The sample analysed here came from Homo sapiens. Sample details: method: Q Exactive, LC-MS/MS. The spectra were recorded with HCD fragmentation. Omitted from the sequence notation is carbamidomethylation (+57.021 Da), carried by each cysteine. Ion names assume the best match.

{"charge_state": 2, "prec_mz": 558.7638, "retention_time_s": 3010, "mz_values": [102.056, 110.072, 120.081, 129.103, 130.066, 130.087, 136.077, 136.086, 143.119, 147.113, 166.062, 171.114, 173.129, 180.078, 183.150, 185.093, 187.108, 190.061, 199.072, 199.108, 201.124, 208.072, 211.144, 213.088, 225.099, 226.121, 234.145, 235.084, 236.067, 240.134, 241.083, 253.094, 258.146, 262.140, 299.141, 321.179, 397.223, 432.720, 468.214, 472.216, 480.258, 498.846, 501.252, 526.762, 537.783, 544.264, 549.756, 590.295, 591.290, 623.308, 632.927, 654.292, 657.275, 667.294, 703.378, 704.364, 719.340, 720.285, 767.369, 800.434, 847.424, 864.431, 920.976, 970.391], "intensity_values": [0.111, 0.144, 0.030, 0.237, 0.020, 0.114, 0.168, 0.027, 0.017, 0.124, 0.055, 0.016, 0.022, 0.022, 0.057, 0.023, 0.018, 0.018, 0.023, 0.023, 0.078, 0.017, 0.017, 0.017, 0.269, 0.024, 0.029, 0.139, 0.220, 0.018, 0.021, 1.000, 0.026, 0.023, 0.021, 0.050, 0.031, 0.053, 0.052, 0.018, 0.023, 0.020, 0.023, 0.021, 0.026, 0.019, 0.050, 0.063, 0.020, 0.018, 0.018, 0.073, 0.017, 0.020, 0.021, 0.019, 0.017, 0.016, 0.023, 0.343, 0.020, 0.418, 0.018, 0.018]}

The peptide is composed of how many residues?
It contains 9 residues.

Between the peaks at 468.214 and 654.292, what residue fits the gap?
A difference of 186.078 is observed; it matches tryptophan (W), residue mass 186.079.

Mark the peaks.
| m/z | ion |
|---|---|
| 253.09 | b2 |
| 864.43 | y7 |
| 800.43 | y7-CH4SO |
| 225.10 | a2 |
| 129.10 | y1-H2O |
| 110.07 | imm(H) |
| 235.08 | b2-H2O |
| 147.11 | y1 |
| 130.09 | y1-NH3 |
| 654.29 | y5 |
| 590.30 | y5-CH4SO |
| 183.15 | internal PL-CO |
| 432.72 | y7++ |
| 468.21 | y4 |
| 549.76 | prec-H2O++ |
| 321.18 | y3 |
| 397.22 | internal PLW |
| 234.15 | y2 |
| 501.25 | y8++ |
| 767.37 | y6 |
| 703.38 | y6-CH4SO |
| 526.76 | prec-CH4SO++ |
| 544.26 | internal PLWM[Oxidation] |
| 211.14 | internal PL |

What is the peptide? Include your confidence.
DHPLWM[Oxidation]SSK (prob. 99%)

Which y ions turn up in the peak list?
y1, y2, y3, y4, y5, y6, y7 and y8.

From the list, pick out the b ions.
b2.

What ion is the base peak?
At m/z 253.094 the ion is b2, which denotes the first 2 residues (DH), charge 1+.

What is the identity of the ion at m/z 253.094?
Peak m/z 253.094 -> b2: the first 2 residues (DH), charge 1+.